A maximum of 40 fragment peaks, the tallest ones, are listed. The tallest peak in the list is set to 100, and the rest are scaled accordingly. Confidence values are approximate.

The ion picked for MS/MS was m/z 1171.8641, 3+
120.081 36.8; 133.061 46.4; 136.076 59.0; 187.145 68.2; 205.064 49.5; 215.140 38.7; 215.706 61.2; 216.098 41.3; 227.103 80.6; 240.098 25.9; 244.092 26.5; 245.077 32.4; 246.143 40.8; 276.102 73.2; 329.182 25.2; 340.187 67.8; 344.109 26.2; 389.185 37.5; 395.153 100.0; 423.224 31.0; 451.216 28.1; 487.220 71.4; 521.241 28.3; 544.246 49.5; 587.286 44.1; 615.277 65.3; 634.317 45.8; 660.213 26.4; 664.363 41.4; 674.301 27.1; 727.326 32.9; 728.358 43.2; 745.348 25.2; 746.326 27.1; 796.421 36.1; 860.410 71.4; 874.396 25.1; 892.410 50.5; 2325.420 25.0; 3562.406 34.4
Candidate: TIEQSDAFGDEDQDEVLAAYSQLQPEIM(+15.99)GALN, probability 0.90
PTMs: oxidation on M28 | Chemical formula: C149H229N37O59S | Precursor error: -2.1 ppm | Intensity explained: 56% | Bond coverage: 9 of 31
Ion assignments: immonium F 120.08, y1 133.06, immonium Y 136.08, a2 187.15, b2 215.14, y2 246.14, int. M(+15.99)GA 276.10, int. SQL 329.18, int. PEI 340.19, int. IM(+15.99)GA 389.19, int. PEIM(+15.99) 487.22, y5 521.24, int. PEIM(+15.99)G 544.25, y6 634.32, b6 674.30, b7-H2O 727.33, b7 745.35, y7-NH3 746.33, y8-CH4SO 796.42, y8 860.41, b8-H2O 874.40, b8 892.41

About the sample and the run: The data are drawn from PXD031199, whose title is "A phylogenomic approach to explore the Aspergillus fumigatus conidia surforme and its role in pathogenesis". Sample conditions: material: conidial surface peptides (trypsin shaving); medium: potato dextrose agar. Enzyme: trypsin. The data come from Q Exactive HF.